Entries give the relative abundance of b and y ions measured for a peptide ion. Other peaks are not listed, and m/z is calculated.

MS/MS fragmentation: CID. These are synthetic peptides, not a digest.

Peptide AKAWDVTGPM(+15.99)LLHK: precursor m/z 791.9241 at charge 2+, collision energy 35
271.176	9	b3
284.172	12	y2
397.256	14	y3
406.228	7	y7++
415.214	20	b8++
457.256	31	b4
506.286	5	y9++
510.340	14	y4
537.258	8	b10++
563.800	10	y10++
572.283	63	b5
650.342	14	b12++
657.375	22	y5
671.351	78	b6
692.358	76	y12++
718.871	80	b13++
754.428	63	y6
756.406	50	y13++
772.399	60	b7
811.449	83	y7
829.420	37	b8
912.497	100	y8
926.473	7	b9
1011.566	79	y9
1073.508	15	b10
1126.593	60	y10
1186.593	13	b11
1299.677	44	b12
1312.672	34	y11
1383.709	18	y12
1436.735	65	b13
1511.804	1	y13

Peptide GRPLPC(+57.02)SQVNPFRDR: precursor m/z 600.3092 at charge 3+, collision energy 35
175.119	4	y1
212.637	1	b4++
214.130	6	b2
223.627	1	y3++
261.163	1	b5++
290.146	1	y2
297.161	1	y4++
311.183	1	b3
341.179	2	b6++
345.688	3	y5++
384.695	1	b7++
402.709	3	y6++
424.267	5	b4
446.247	1	y3
448.724	3	b8++
452.243	2	y7++
498.258	3	b9++
516.273	4	y8++
521.319	2	b5
555.280	3	b10++
559.789	2	y9++
593.315	3	y4
639.804	1	y10++
677.340	1	b12++
681.350	4	b6
688.330	24	y11++
690.368	3	y5
744.872	2	y12++
755.391	4	b13++
768.382	4	b7
793.399	100	y13++
804.411	4	y6
812.904	72	b14++
871.449	1	y14++
896.441	6	b8
903.480	1	y7
995.509	2	b9
1031.538	1	y8
1109.552	3	b10
1118.570	1	y9
1278.601	1	y10
1353.673	1	b12
1509.774	1	b13

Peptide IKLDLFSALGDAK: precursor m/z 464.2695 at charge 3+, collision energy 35
147.113	1	y1
167.092	1	y3++
178.139	1	b3++
218.150	18	y2
235.652	1	b4++
242.186	5	b2
252.145	7	y5++
287.663	7	y6++
292.194	1	b5++
331.179	24	y7++
333.177	3	y3
355.270	2	b3
365.729	27	b6++
390.198	100	y4
404.714	6	y8++
409.245	16	b7++
444.763	30	b8++
470.297	6	b4
501.305	80	b9++
503.282	46	y5
529.816	3	b10++
574.320	18	y6
575.311	9	y11++
583.381	6	b5
587.329	13	b11++
622.848	1	b12++
639.359	2	y12++
661.352	28	y7
730.450	16	b6
808.420	1	y8
817.482	4	b7
888.519	13	b8
921.504	1	y9
1036.531	1	y10

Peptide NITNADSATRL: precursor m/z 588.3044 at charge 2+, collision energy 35
228.134	21	b2
288.203	7	y2
329.182	6	b3
331.677	1	y6++
367.196	1	y7++
389.251	8	y3
424.217	1	y8++
443.225	3	b4
460.288	5	y4
474.741	10	y9++
514.262	51	b5
522.757	48	b10++
531.283	5	y10++
547.320	9	y5
629.289	5	b6
662.347	22	y6
716.321	3	b7
733.384	12	y7
787.358	4	b8
847.427	24	y8
888.406	5	b9
948.474	100	y9
1044.507	1	b10
1061.559	1	y10

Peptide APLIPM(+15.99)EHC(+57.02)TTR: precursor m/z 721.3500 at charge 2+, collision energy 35
276.167	4	y2
282.181	8	b3
377.214	2	y3
395.265	14	b4
402.177	1	y6++
475.695	1	y7++
492.318	4	b5
524.221	32	y8++
533.246	1	b9++
537.245	3	y4
580.763	19	y9++
634.294	2	b11++
637.305	9	y10++
639.353	19	b6
674.304	7	y5
768.396	1	b7
803.346	3	y6
905.455	1	b8
950.382	2	y7
1047.435	100	y8
1065.486	1	b9
1160.519	4	y9
1166.533	1	b10
1267.581	2	b11
1273.603	1	y10

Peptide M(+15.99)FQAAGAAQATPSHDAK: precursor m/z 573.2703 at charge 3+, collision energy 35
218.150	12	y2
235.622	1	y4++
279.138	1	y5++
295.111	23	b2
327.664	4	y6++
333.177	3	y3
378.188	5	y7++
413.706	2	y8++
423.170	20	b3
470.236	8	y4
477.736	3	y9++
494.207	13	b4
513.254	9	y10++
548.773	7	y11++
557.268	3	y5
565.244	12	b5
577.283	5	y12++
612.802	52	y13++
622.265	5	b6
648.321	100	y14++
654.321	49	y6
693.302	14	b7
693.317	14	b14++
712.350	98	y15++
750.830	10	b15++
755.368	22	y7
764.340	5	b8
785.884	23	y16++
786.349	23	b16++
826.405	18	y8
892.398	4	b9
954.464	4	y9
963.435	4	b10
1025.501	2	y10
1064.483	2	b11
1096.538	1	y11
1153.560	1	y12
1161.536	1	b12
1224.597	1	y13
1248.568	1	b13
1295.634	1	y14
1423.692	1	y15

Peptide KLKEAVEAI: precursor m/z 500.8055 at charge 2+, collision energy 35
203.139	27	y2
242.186	8	b2
250.166	1	b4++
285.684	1	b5++
332.182	7	y3
335.218	10	b6++
370.281	15	b3
380.216	1	y7++
399.740	13	b7++
431.250	3	y4
435.258	100	b8++
570.361	12	b5
631.330	2	y6
669.429	42	b6
759.425	14	y7
798.472	54	b7
869.509	20	b8
872.509	24	y8

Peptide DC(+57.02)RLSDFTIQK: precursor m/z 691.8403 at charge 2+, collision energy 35
275.171	6	y2
276.065	2	b2
374.158	1	b6++
376.203	1	y6++
388.255	4	y3
419.719	1	y7++
432.166	2	b3
476.261	1	y8++
489.303	4	y4
498.216	3	b8++
545.250	3	b4
554.311	3	y9++
554.758	3	b9++
632.282	8	b5
634.327	100	y10++
636.372	26	y5
747.309	24	b6
751.398	1	y6
838.430	2	y7
894.377	5	b7
951.515	2	y8
995.425	8	b8
1107.616	1	y9
1108.509	19	b9
1236.568	11	b10

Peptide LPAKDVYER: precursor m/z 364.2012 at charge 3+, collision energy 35
175.119	1	y1
205.642	1	b4++
211.144	4	b2
234.116	1	y3++
263.155	1	b5++
282.181	1	b3
283.650	1	y4++
304.162	3	y2
312.689	4	b6++
341.164	1	y5++
394.221	2	b7++
405.211	1	y6++
410.276	1	b4
440.730	33	y7++
458.742	1	b8++
467.225	4	y3
489.256	100	y8++
525.303	1	b5
566.293	1	y4
624.372	1	b6
681.320	2	y5
809.415	1	y6
880.452	1	y7

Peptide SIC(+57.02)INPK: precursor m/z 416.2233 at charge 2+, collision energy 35
147.113	1	y1
201.123	24	b2
244.166	2	y2
316.165	18	y5++
358.208	4	y3
361.154	9	b3
372.707	2	y6++
471.293	13	y4
474.238	2	b4
588.281	2	b5
631.323	100	y5
685.334	1	b6
744.407	1	y6

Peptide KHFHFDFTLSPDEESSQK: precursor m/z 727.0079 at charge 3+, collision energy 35
207.118	1	b3++
225.121	1	y4++
266.161	1	b2
275.171	1	y2
275.648	1	b4++
349.182	1	b5++
354.164	1	y6++
362.203	1	y3
406.696	4	b6++
413.230	2	b3
449.235	4	y4
460.204	48	y8++
480.230	8	b7++
503.720	16	y9++
530.754	23	b8++
550.288	4	b4
560.262	5	y10++
578.278	35	y5
587.296	78	b9++
610.786	4	y11++
630.812	76	b10++
684.320	7	y12++
697.357	2	b5
707.321	8	y6
736.852	2	b12++
801.373	2	b13++
812.384	4	b6
815.368	2	y14++
822.348	8	y7
865.894	3	b14++
909.410	3	b15++
919.400	100	y8
957.431	5	y16++
959.452	3	b7
1006.432	54	y9
1016.955	14	b17++
1025.961	24	y17++
1060.500	6	b8
1119.516	10	y10
1173.584	10	b9
1220.564	3	y11
1260.616	9	b10
1357.669	1	b11
1367.633	1	y12
1482.659	1	y13
1629.728	1	y14

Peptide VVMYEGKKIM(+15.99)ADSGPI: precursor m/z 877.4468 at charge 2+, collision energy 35
286.176	5	y3
330.185	11	b3
373.208	15	y4
474.247	1	y9++
488.235	8	y5
493.248	5	b4
559.272	14	y6
566.805	5	y11++
598.314	1	b10++
622.291	16	b5
631.326	6	y12++
633.833	2	b11++
679.312	7	b6
691.346	100	b12++
706.308	17	y7
712.858	22	y13++
734.862	14	b13++
763.373	22	b14++
778.378	82	y14++
807.407	15	b7
811.899	18	b15++
819.392	18	y8
827.913	22	y15++
935.502	23	b8
947.487	32	y9
1048.586	51	b9
1075.582	8	y10
1132.603	54	y11
1195.621	30	b10
1261.646	24	y12
1266.658	18	b11
1381.685	30	b12
1424.709	15	y13
1468.717	6	b13
1525.739	18	b14
1555.750	9	y14
1654.818	1	y15

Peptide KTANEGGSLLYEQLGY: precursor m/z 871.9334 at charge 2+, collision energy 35
301.187	1	b3
352.187	12	y3
373.177	1	b8++
415.230	2	b4
480.245	11	y4
486.261	1	b10++
544.273	11	b5
567.793	1	b11++
601.294	5	b6
609.288	13	y5
632.314	5	b12++
658.315	5	b7
696.344	25	b13++
745.348	24	b8
752.886	87	b14++
772.351	82	y6
781.396	34	b15++
858.432	31	b9
885.435	11	y7
971.516	100	b10
998.519	9	y8
1085.551	5	y9
1134.579	72	b11
1142.573	4	y10
1199.594	11	y11
1263.622	44	b12
1328.637	4	y12
1391.680	38	b13
1442.680	3	y13
1504.764	3	b14
1513.717	3	y14
1561.786	1	b15
1614.765	1	y15